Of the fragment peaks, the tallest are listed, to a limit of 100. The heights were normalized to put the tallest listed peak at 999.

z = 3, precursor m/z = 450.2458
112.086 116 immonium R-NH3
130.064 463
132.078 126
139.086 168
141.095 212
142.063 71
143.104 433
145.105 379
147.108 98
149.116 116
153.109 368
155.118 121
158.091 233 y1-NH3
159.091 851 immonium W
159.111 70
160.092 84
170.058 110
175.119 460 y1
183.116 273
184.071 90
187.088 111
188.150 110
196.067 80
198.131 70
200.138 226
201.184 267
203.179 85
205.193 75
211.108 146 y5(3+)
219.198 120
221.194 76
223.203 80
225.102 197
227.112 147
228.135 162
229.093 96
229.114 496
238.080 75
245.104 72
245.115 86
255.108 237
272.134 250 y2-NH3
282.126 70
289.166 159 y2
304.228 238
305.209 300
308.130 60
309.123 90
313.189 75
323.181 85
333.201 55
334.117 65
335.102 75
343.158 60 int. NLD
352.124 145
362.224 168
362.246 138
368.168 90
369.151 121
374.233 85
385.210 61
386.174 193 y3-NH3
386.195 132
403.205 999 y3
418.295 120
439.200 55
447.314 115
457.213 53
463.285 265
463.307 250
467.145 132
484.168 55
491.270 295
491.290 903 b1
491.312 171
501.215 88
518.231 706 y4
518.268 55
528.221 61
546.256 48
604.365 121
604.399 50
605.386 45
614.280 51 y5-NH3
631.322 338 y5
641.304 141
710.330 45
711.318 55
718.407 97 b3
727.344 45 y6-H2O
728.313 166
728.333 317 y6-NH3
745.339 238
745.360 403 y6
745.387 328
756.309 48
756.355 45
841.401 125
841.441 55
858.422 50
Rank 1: [iTRAQ8plex]-WINLDNNR
Confidence: 99%
Also possible: n/a
Theoretical neutral mass: 1347.7202 Da; Backbone bonds with an ion: 7 of 7; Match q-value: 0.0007; Protein: LRRNT domain-containing protein (PRELP, A0ABI7XYS0); Location: 127-134; Protein's organism: Felis catus; Measured neutral mass: 1347.716 Da; Order taken from the database: none

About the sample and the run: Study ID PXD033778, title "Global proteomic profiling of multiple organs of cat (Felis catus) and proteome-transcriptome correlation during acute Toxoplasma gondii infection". Species sampled: Felis catus. Sample details: time: 7 days post-infection. enzyme=trypsin. Acquired on TripleTOF 5600.